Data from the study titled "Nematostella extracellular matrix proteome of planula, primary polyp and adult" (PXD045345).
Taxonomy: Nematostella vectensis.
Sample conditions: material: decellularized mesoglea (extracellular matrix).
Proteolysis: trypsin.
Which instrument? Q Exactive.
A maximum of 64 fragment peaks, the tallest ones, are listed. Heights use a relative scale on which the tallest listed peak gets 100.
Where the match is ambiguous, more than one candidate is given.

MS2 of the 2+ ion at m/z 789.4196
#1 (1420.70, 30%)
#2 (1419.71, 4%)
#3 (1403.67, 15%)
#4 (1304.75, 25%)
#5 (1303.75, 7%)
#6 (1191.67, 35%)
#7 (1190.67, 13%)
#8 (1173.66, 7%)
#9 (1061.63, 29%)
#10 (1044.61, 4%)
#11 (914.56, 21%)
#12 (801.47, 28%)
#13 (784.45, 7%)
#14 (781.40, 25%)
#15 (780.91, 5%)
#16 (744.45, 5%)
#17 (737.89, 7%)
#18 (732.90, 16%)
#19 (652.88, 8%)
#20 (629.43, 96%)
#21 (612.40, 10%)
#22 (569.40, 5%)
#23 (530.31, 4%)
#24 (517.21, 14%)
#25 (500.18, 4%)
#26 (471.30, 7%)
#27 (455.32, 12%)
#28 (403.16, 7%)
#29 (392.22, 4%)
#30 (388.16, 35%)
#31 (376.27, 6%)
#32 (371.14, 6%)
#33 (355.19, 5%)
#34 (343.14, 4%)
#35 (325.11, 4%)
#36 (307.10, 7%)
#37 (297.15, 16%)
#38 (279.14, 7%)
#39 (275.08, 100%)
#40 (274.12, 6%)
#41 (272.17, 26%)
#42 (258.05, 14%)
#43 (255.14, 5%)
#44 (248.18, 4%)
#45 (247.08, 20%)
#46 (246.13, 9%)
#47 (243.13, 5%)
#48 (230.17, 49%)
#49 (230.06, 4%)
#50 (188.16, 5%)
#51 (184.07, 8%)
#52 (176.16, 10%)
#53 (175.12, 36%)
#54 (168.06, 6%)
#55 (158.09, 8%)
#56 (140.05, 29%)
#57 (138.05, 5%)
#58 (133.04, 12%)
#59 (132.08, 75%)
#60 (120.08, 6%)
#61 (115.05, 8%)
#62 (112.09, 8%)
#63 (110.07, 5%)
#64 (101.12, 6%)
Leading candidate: NC(cam)LEFLGDK(tmt)PR [99%]
PTMs: carbamidomethylation on C2 and a TMT 6/10/11-plex tag on K9 | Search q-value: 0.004 | Protein: Protein kinase domain-containing protein (NEMVEDRAFT_v1g205307, A7S1E1) | Observed mass: 1576.825 Da
Fragment matches:
* 175.12 = y1
* 272.17 = y2
* 629.43 = y3
* 744.45 = y4
* 801.47 = y5
* 914.56 = y6
* 1061.63 = y7
* 1190.67 = y8
* 1303.75 = y9
* 275.08 = b2
* 388.16 = b3
* 517.21 = b4
* 158.09 = y1-NH3
* 255.14 = y2-NH3
* 612.40 = y3-NH3
* 784.45 = y5-NH3
* 1044.61 = y7-NH3
* 258.05 = b2-NH3
* 371.14 = b3-NH3
* 500.18 = b4-NH3
* 247.08 = a2
* 243.13 = internal LE
* 246.13 = internal C(cam)L-CO
* 274.12 = internal C(cam)L
* 403.16 = internal C(cam)LE
* 455.32 = internal K(tmt)P
* 530.31 = internal GDK(tmt)
* 112.09 = Imm-R-NH3
* 120.08 = Imm-F
* 133.04 = Imm-C(cam)
* 230.17 = whole tag